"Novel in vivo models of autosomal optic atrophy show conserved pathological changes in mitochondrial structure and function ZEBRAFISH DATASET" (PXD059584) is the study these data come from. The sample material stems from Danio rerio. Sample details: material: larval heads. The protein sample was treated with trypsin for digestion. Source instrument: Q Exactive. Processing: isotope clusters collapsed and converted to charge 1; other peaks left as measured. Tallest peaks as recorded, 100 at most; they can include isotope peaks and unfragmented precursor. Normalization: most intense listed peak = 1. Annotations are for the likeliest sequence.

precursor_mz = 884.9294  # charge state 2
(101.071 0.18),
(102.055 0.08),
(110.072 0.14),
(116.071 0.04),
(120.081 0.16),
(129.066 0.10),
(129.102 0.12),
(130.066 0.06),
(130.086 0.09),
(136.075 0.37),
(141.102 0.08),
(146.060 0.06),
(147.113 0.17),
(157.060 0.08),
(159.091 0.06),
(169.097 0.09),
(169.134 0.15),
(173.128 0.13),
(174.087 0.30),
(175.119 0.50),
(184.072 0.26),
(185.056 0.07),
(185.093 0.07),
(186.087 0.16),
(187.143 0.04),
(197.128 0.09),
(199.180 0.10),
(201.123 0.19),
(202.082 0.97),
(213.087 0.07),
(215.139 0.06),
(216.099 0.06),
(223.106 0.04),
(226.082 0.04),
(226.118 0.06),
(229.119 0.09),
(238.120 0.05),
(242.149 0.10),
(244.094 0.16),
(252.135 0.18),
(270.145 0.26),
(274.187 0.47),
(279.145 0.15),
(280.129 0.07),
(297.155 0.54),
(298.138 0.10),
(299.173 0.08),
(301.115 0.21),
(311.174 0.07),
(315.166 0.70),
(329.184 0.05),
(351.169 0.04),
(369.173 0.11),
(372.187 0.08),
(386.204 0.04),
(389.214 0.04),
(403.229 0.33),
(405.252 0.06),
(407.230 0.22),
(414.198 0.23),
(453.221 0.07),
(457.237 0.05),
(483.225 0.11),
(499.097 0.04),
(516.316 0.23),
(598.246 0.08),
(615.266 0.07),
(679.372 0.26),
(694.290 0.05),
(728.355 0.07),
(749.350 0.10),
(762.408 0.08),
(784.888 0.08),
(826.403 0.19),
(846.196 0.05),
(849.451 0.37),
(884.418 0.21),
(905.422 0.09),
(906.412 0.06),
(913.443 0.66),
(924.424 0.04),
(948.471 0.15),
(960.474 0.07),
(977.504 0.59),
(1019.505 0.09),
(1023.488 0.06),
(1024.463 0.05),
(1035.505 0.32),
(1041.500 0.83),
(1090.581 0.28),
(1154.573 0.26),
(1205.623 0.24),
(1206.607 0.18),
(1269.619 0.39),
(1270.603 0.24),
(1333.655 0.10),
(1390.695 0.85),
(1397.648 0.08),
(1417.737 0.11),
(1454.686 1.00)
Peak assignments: 175.119 -> y1 +R, 274.187 -> y2 +V, 403.229 -> y3 +E, 516.316 -> y4 +L, 679.372 -> y5 +Y, 826.403 -> y6 +M(+15.99), 913.443 -> y7 +S, 1041.500 -> y8 +Q, 1154.573 -> y9 +I, 1269.619 -> y10 +D, 1397.648 -> y11 +Q, 1454.686 -> y12 +G, 202.082 -> b2 +NS, 315.166 -> b3 +I, 372.187 -> b4 +G, 615.266 -> b6 +QD, 728.355 -> b7 +I, 386.204 -> y3-NH3, 762.408 -> y6-CH4SO, 849.451 -> y7-CH4SO, 977.504 -> y8-CH4SO, 1023.488 -> y8-H2O, 1024.463 -> y8-NH3, 1090.581 -> y9-CH4SO, 1390.695 -> y12-CH4SO, 184.072 -> b2-H2O, 185.056 -> b2-NH3, 297.155 -> b3-H2O, 298.138 -> b3-NH3, 483.225 -> b5-NH3, 598.246 -> b6-NH3, 174.087 -> a2, 173.128 -> internal SI-CO, 186.087 -> internal GQ, 201.123 -> internal SI, 216.099 -> internal QS, 229.119 -> internal DI, 242.149 -> internal IQ, 244.094 -> internal QD, 299.173 -> internal IGQ, 301.115 -> internal GQD, 414.198 -> internal IGQD, 101.071 -> immonium Q, 102.055 -> immonium E, 136.075 -> immonium Y
Top candidate: NSIGQDIQSM(+15.99)YLEVR
Posterior probability: 0.99
Mods: oxidation on M10; Elemental formula: C74H121N21O27S; Theoretical neutral mass: 1767.8461 Da; Mass error: -1.1 ppm; Matched intensity: 70%; Backbone bonds with an ion: 13 of 14; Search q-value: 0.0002; From protein: Neural cell adhesion molecule 1a isoform X1 (ncam1a, A0AB32TEP5); Protein's organism: Danio rerio; Neutral mass: 1767.844 Da; Order not fixed by the main ion series: N1-S2